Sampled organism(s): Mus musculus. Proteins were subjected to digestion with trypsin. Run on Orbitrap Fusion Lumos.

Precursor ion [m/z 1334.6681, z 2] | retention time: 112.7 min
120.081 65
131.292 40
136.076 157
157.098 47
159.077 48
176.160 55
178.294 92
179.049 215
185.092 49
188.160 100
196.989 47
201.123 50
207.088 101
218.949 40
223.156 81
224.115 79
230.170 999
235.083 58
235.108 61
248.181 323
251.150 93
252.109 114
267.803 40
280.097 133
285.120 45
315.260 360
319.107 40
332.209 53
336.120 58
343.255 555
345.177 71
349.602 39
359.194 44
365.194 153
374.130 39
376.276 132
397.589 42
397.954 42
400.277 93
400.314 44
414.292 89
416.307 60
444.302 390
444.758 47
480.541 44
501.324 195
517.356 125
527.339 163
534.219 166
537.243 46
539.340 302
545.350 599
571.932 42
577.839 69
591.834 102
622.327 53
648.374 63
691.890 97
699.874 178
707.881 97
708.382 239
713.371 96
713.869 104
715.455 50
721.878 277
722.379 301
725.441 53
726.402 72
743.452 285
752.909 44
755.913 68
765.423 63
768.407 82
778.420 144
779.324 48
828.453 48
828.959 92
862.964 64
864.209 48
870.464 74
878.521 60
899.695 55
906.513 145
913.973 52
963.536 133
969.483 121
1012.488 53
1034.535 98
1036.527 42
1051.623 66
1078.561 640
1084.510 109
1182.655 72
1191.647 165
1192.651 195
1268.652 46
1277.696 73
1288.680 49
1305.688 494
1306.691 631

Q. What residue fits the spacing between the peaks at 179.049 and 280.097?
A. Between the peaks lies a gap of 101.048, matching threonine (T), for which the residue mass is 101.048.

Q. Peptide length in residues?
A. 23 residues in total.

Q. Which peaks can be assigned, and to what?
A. {"179.049": "y1 +C(+57.02)", "280.097": "y2 +T", "343.255": "b1 +(+229.16)-L", "444.302": "b2 +T", "545.350": "b3 +T", "743.452": "b5 +PT", "906.513": "b6 +Y", "963.536": "b7 +G", "1078.561": "b8 +D", "1191.647": "b9 +L", "1305.688": "b10 +N", "721.878": "b11++ +H", "778.420": "b12++ +L", "527.339": "b3-H2O", "725.441": "b5-H2O", "713.371": "b11-NH3++", "862.964": "b14-NH3++", "315.260": "a1", "416.307": "a2", "517.356": "a3", "715.455": "a5", "878.521": "a6", "1277.696": "a10", "336.120": "internal YGD", "345.177": "internal SGVT", "359.194": "internal VSAT", "365.194": "internal LNH", "534.219": "internal PTYGD", "136.076": "imm. Y", "230.170": "intact tag", "713.869": "b11-NH3++ iso1", "722.379": "b11++ iso1", "1192.651": "b9 iso1", "1306.691": "b10 iso1"}

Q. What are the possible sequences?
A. (+229.16)-LTTPTYGDLNHLVSATMSGVTTC(+57.02) (confidence 0.99)

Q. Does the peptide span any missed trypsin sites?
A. No missed sites.

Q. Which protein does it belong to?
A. Tubulin beta-4A chain (Tubb4a, Q9D6F9), residues 217 to 239 (not unique: other genes encoding it, 4).